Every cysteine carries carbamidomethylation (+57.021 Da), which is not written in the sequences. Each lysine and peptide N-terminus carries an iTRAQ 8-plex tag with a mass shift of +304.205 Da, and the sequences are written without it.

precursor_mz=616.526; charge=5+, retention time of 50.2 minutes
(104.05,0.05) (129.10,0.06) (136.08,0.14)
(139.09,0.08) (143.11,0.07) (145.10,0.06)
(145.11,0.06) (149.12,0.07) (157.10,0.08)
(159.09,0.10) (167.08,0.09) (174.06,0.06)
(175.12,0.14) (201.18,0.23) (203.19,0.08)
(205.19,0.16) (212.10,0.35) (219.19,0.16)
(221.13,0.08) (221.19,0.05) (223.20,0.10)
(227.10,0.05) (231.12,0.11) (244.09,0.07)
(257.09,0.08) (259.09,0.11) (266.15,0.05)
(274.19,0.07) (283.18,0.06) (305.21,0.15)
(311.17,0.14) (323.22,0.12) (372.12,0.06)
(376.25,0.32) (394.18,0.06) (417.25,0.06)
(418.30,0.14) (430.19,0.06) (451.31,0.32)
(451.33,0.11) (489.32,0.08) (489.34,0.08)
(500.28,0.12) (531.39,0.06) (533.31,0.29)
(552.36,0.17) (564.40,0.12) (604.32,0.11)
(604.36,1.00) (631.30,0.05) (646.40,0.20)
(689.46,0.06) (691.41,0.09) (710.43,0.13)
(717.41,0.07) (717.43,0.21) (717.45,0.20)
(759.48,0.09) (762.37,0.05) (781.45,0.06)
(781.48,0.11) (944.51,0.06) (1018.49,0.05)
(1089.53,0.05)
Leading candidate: ALDLPSSGEGVDFFTFPNVASATK, probability 90%
PTMs: only the fixed ones | Bond coverage: 9 of 23 | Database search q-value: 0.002 | Source protein: Heme oxygenase (HMOX1, A0ABI7Z282) | Position in protein: 154-177 | Taxon: Felis catus
Peak labels: {"y1": 451.31, "y2": 552.36, "y4": 710.43, "y5": 781.48, "y18++": 1089.53, "b1": 376.25, "b2": 489.34, "b3": 604.36, "b4": 717.45, "y15-NH3++": 944.51, "internal GEG": 244.09, "internal PNV": 311.17, "tag ion": 305.21}

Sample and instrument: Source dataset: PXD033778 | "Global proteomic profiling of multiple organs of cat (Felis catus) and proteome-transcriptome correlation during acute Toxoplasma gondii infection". The sample derives from Felis catus. Digest: trypsin. Instrument used: TripleTOF 5600.